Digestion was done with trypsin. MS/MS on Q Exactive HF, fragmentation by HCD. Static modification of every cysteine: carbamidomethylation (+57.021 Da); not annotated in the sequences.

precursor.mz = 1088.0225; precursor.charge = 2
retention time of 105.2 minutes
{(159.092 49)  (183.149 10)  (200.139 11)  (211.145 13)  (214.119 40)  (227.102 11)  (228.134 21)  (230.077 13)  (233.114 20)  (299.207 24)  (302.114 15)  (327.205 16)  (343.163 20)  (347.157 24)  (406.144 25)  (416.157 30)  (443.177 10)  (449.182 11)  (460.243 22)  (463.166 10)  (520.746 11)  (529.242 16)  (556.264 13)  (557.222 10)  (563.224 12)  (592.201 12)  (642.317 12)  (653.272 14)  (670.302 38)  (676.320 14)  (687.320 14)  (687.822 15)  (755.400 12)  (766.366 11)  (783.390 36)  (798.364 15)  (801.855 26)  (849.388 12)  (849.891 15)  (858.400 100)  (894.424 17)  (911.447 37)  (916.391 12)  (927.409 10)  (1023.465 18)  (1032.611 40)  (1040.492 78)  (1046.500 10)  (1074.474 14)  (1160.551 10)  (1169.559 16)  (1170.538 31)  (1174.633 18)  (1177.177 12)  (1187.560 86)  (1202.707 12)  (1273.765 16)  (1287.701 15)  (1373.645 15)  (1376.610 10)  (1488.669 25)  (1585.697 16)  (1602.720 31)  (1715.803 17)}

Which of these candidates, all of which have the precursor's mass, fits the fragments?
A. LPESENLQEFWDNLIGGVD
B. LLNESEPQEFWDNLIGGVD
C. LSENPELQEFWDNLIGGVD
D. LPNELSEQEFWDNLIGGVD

A, that is, LPESENLQEFWDNLIGGVD. Looking at matched b and y ions, we get 14 for A, 11 for B, 12 for C and 12 for D.

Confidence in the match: confident
Marked peaks:
159.092,Imm-W
183.149,a2
200.139,internal NL-CO
211.145,b2
214.119,internal GGV
227.102,internal PE
228.134,internal NL
230.077,internal DN
233.114,y2
302.114,internal WD
327.205,internal IGGV
343.163,internal DNL
347.157,y4
416.157,internal WDN
443.177,internal PESE
449.182,internal FWD
460.243,y5
529.242,internal WDNL
556.264,b5
557.222,internal PESEN
563.224,internal FWDN
653.272,b6-NH3
670.302,b6
755.400,a7
766.366,b7-NH3
783.390,b7
894.424,b8-NH3
911.447,b8
1023.465,b9-NH3
1040.492,b9
1169.559,b10-H2O
1170.538,b10-NH3
1187.560,b10
1373.645,b11
1488.669,b12
1585.697,b13-NH3
1602.720,b13
1715.803,b14